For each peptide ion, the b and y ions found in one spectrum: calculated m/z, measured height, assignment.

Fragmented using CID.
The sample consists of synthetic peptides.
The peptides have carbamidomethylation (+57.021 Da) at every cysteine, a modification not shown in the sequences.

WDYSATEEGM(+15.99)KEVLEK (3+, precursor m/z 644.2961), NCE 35
195.123,0.01 "y3^2"
276.155,0.01 "y2"
302.114,0.09 "b2"
373.226,0.01 "y6^2"
389.239,0.02 "y3"
465.177,0.03 "b3"
475.255,0.06 "y8^2"
488.308,0.02 "y4"
539.776,0.07 "y9^2"
552.209,0.02 "b4"
604.297,0.06 "y10^2"
617.350,0.27 "y5"
623.246,0.14 "b5"
654.821,0.19 "y11^2"
657.769,0.01 "b11^2"
690.340,0.23 "y12^2"
722.290,0.01 "b12^2"
733.856,0.30 "y13^2"
745.445,0.01 "y6"
771.824,0.01 "b13^2"
815.387,1.00 "y14^2"
828.367,0.01 "b14^2"
853.336,0.01 "b7"
872.901,0.32 "y15^2"
892.888,0.08 "b15^2"
949.502,0.01 "y8"
982.379,0.01 "b8"
1039.400,0.01 "b9"
1078.545,0.01 "y9"
1186.436,0.01 "b10"
1207.588,0.01 "y10"
1542.642,0.01 "b13"

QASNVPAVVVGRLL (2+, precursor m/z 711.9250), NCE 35
200.103,0.01 "b2"
245.186,0.01 "y2"
287.135,0.01 "b3"
378.261,0.01 "y7^2"
401.178,0.03 "b4"
401.287,0.03 "y3"
458.309,0.18 "y4"
462.305,0.02 "y9^2"
500.246,0.08 "b5"
557.377,0.18 "y5"
589.836,0.03 "b12^2"
597.299,0.03 "b6"
612.377,0.03 "y12^2"
646.378,0.13 "b13^2"
656.445,0.23 "y6"
668.336,0.03 "b7"
755.514,0.05 "y7"
767.405,0.06 "b8"
826.551,0.02 "y8"
866.473,0.06 "b9"
923.604,1.00 "y9"
965.541,0.08 "b10"
1022.563,0.06 "b11"
1022.672,0.06 "y10"
1136.715,0.03 "y11"
1178.664,0.01 "b12"
1223.747,0.07 "y12"
1291.748,0.01 "b13"
1294.784,0.01 "y13"

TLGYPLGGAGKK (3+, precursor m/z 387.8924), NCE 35
138.108,0.01 "y2^2"
147.113,0.01 "y1"
215.139,0.16 "b2"
230.648,0.01 "y5^2"
259.158,0.01 "y6^2"
272.160,0.01 "b3"
275.208,0.01 "y2"
315.700,0.01 "y7^2"
332.229,0.01 "y3"
364.227,0.08 "y8^2"
403.266,0.01 "y4"
435.224,0.01 "b4"
445.758,0.02 "y9^2"
460.288,0.01 "y5"
474.269,1.00 "y10^2"
508.282,0.01 "b11^2"
517.309,0.03 "y6"
530.811,0.05 "y11^2"
532.277,0.02 "b5"
630.393,0.01 "y7"
645.361,0.01 "b6"
702.382,0.01 "b7"
727.446,0.01 "y8"
759.404,0.01 "b8"
830.441,0.01 "b9"
887.462,0.01 "b10"

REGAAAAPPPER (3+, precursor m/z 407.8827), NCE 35
175.119,0.01 "y1"
201.111,0.01 "y3^2"
243.127,0.01 "b5^2"
249.637,0.01 "y4^2"
278.646,0.05 "b6^2"
286.151,0.01 "b2"
298.164,1.00 "y5^2"
314.164,0.59 "b7^2"
333.682,0.07 "y6^2"
362.690,0.10 "b8^2"
369.201,0.01 "y7^2"
401.214,0.01 "y3"
414.210,0.01 "b4"
440.238,0.01 "y9^2"
459.743,0.01 "b10^2"
468.749,0.01 "y10^2"
485.247,0.03 "b5"
498.267,0.13 "y4"
556.284,0.17 "b6"
595.320,0.56 "y5"
627.321,0.43 "b7"
666.357,0.01 "y6"
724.374,0.01 "b8"
737.394,0.01 "y7"

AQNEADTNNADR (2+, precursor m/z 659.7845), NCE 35
200.103,0.13 "b2"
290.146,0.07 "y2"
314.146,0.06 "b3"
361.183,0.20 "y3"
443.188,0.15 "b4"
475.226,0.18 "y4"
514.226,0.19 "b5"
560.237,0.36 "y10^2"
589.269,0.34 "y5"
624.266,0.25 "y11^2"
629.253,0.51 "b6"
690.317,0.55 "y6"
730.300,0.11 "b7"
805.344,0.69 "y7"
844.343,0.10 "b8"
876.381,0.82 "y8"
958.386,0.09 "b9"
1005.423,0.24 "y9"
1029.423,0.06 "b10"
1119.466,1.00 "y10"
1144.450,0.12 "b11"

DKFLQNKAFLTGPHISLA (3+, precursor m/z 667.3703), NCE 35
196.102,0.01 "b3^2"
203.139,0.03 "y2"
244.129,0.08 "b2"
290.171,0.05 "y3"
319.187,0.01 "y6^2"
391.198,0.10 "b3"
398.222,0.03 "y8^2"
403.255,0.03 "y4"
473.261,0.09 "b8^2"
504.282,0.13 "b4"
528.298,0.11 "y10^2"
540.314,0.07 "y5"
546.795,0.21 "b9^2"
603.338,0.36 "b10^2"
627.864,0.22 "y12^2"
632.340,1.00 "b5"
637.367,0.76 "y6"
653.861,0.27 "b11^2"
682.372,0.10 "b12^2"
684.885,0.06 "y13^2"
694.388,0.22 "y7"
746.383,0.07 "b6"
748.915,0.08 "y14^2"
795.436,0.44 "y8"
799.428,0.48 "b14^2"
805.457,0.29 "y15^2"
855.970,0.47 "b15^2"
874.478,0.10 "b7"
878.991,0.53 "y16^2"
899.486,0.49 "b16^2"
908.520,0.23 "y9"
945.515,0.07 "b8"
956.028,0.21 "b17^2"
1055.588,0.14 "y10"
1092.584,0.03 "b9"
1126.625,0.04 "y11"
1205.668,0.02 "b10"
1254.720,0.01 "y12"
1306.715,0.01 "b11"

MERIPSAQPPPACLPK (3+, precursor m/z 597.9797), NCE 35
179.128,0.01 "y3^2"
209.099,0.01 "b3^2"
244.166,0.01 "y2"
259.144,0.01 "y4^2"
261.090,0.01 "b2"
294.662,0.01 "y5^2"
314.168,0.01 "b5^2"
343.189,0.01 "y6^2"
357.250,0.01 "y3"
357.684,0.01 "b6^2"
391.715,0.04 "y7^2"
393.202,0.03 "b7^2"
417.191,0.01 "b3"
440.241,1.00 "y8^2"
457.232,0.37 "b8^2"
504.271,0.02 "y9^2"
505.758,0.09 "b9^2"
517.280,0.01 "y4"
530.276,0.02 "b4"
539.789,0.01 "y10^2"
554.284,0.03 "b10^2"
583.305,0.01 "y11^2"
588.317,0.02 "y5"
602.811,0.01 "b11^2"
627.328,0.01 "b5"
631.832,0.02 "y12^2"
638.329,0.01 "b12^2"
685.370,0.03 "y6"
688.374,0.01 "y13^2"
714.360,0.02 "b6"
718.345,0.01 "b13^2"
766.424,0.02 "y14^2"
774.887,0.01 "b14^2"
782.423,0.12 "y7"
785.397,0.04 "b7"
823.413,0.01 "b15^2"
830.946,0.01 "y15^2"
879.476,0.36 "y8"
913.456,0.37 "b8"
1007.534,0.01 "y9"
1010.509,0.01 "b9"
1107.562,0.01 "b10"
1165.603,0.01 "y11"
1204.614,0.01 "b11"

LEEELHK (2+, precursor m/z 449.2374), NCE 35
147.113,0.11 "y1"
243.134,0.38 "b2"
284.172,0.06 "y2"
328.174,0.07 "y5^2"
372.177,0.40 "b3"
376.185,0.10 "b6^2"
392.695,0.22 "y6^2"
397.256,0.11 "y3"
501.219,0.06 "b4"
526.298,0.17 "y4"
614.303,0.07 "b5"
655.341,1.00 "y5"
751.362,0.20 "b6"
784.384,0.34 "y6"